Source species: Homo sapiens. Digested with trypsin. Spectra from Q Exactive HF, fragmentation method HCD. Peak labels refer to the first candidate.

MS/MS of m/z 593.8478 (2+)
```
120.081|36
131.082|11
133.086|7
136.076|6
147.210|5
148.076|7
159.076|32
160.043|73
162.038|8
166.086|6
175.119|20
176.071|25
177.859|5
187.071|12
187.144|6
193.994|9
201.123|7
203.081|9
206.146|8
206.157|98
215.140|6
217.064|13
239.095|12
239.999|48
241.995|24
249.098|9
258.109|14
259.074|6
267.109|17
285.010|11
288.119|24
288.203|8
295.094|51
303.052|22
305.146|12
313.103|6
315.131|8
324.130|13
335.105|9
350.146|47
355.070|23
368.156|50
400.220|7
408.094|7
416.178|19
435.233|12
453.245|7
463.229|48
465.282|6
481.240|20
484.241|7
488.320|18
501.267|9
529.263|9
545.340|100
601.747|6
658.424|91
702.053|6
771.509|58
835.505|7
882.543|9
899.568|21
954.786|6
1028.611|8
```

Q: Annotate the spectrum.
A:
* 131.082 = a2
* 159.076 = b2
* 175.119 = y1
* 288.119 = b3
* 288.203 = y2
* 315.131 = int. GEQ
* 416.178 = b4
* 488.320 = y4
* 501.267 = a5
* 529.263 = b5
* 545.340 = y5
* 658.424 = y6
* 771.509 = y7
* 882.543 = y8-NH3
* 899.568 = y8
* 1028.611 = y9

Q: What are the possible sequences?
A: TGEQLLGSLLR - 0.99

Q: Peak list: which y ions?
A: y1, y2, y4, y5, y6, y7, y8 and y9.

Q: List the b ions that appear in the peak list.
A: b2, b3, b4 and b5.